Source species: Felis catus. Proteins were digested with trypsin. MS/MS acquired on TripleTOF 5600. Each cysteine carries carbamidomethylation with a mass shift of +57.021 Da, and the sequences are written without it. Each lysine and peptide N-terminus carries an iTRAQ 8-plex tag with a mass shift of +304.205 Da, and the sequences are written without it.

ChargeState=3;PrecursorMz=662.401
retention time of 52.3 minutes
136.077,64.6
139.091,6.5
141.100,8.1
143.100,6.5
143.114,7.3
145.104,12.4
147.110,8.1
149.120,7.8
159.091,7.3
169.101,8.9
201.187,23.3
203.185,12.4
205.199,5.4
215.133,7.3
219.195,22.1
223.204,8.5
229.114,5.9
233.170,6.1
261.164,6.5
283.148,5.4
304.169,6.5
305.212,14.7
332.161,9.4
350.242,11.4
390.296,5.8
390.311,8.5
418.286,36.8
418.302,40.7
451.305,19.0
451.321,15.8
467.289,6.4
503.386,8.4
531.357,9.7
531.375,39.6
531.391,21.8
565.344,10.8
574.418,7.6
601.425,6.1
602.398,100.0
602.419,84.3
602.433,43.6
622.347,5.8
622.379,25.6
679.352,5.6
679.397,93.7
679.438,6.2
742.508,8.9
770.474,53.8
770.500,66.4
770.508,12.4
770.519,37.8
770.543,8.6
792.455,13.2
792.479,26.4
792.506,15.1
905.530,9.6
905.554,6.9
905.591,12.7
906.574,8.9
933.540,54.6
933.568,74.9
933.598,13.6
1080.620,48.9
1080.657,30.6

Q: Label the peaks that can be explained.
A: {"y1": 451.321, "y3": 622.379, "y4": 679.397, "y5": 792.479, "b1": 418.302, "b2": 531.375, "b3": 602.419, "b5": 770.508, "b6": 933.568, "b7": 1080.657, "a1": 390.296, "a2": 503.386, "a3": 574.418, "a5": 742.508, "internal-PAY": 332.161, "Y immonium": 136.077, "intact tag": 305.212}

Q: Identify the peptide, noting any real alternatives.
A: ILAPAYFILGGNK (very high)